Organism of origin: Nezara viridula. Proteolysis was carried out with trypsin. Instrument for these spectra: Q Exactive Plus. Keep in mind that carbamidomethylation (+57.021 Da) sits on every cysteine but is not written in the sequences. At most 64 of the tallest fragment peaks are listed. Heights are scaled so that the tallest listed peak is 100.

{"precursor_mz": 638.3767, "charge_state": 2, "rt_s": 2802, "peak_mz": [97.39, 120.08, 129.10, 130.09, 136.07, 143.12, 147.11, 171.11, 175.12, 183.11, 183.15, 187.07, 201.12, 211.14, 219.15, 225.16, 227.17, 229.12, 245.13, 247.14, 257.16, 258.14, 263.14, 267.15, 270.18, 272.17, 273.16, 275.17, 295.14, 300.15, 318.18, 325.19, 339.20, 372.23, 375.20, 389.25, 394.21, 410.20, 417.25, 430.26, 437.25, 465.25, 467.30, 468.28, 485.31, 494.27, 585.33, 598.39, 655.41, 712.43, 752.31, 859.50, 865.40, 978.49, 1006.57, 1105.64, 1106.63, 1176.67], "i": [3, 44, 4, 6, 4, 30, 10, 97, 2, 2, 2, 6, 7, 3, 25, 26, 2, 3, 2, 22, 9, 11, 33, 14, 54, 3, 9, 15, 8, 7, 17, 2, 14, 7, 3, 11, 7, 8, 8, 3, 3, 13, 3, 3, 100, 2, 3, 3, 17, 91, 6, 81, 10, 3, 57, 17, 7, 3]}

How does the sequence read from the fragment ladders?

The precursor at m/z 638.3767, charge 2+, has a neutral mass of 1274.739 Da.

y ladder from the C-terminus, baseline water + proton = 19.018:
y1 147.11: +128.09 = K
y2 275.17: +128.06 = Q
y4 485.31: +210.14 = a gap that may be L/I + P (this step gives no order)
y5 598.39: +113.08 = L/I
y6 655.41: +57.02 = G
y7 712.43: +57.02 = G
y8 859.50: +147.07 = F
y9 1006.57: +147.07 = F
y10 1105.64: +99.07 = V
y11 1176.67: +71.03 = A
The whole peptide (MH+) lies 99.08 above the last y ion, matching V

From a start of one proton (1.007), the b ions read from the N-terminal end:
b2 171.11: +170.10 = a gap that may be A + V, or G + L/I (this step gives no order)
b3 270.18: +99.07 = V
b4 417.25: +147.07 = F

The steps fix VAVFFGGL[210.14]QK, where a mass stands for residues that they leave open. Read L as L or I.

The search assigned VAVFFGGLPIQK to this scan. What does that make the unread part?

210.14 Da is PI, whose residues add up to 210.137.
Peptide mass: 1274.739 Da (calculated).

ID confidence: 0.99
Assigned peaks:
147.11 → y1 +K
275.17 → y2 +Q
485.31 → y4 +PI
598.39 → y5 +L
655.41 → y6 +G
712.43 → y7 +G
859.50 → y8 +F
430.26 → y8++
1006.57 → y9 +F
1105.64 → y10 +V
1176.67 → y11 +A
171.11 → b2 +VA
270.18 → b3 +V
417.25 → b4 +F
129.10 → y1-H2O
130.09 → y1-NH3
257.16 → y2-H2O
258.14 → y2-NH3
467.30 → y4-H2O
468.28 → y4-NH3
143.12 → a2
389.25 → a4
183.15 → int(LP-CO)
211.14 → int(LP)
219.15 → int(VF-CO)
247.14 → int(VF)
267.15 → int(FF-CO)
295.14 → int(FF)
318.18 → int(AVF)
325.19 → int(GGLP)
339.20 → int(PIQ)
375.20 → int(FGGL)
394.21 → int(VFF)
465.25 → int(AVFF)
120.08 → Imm-F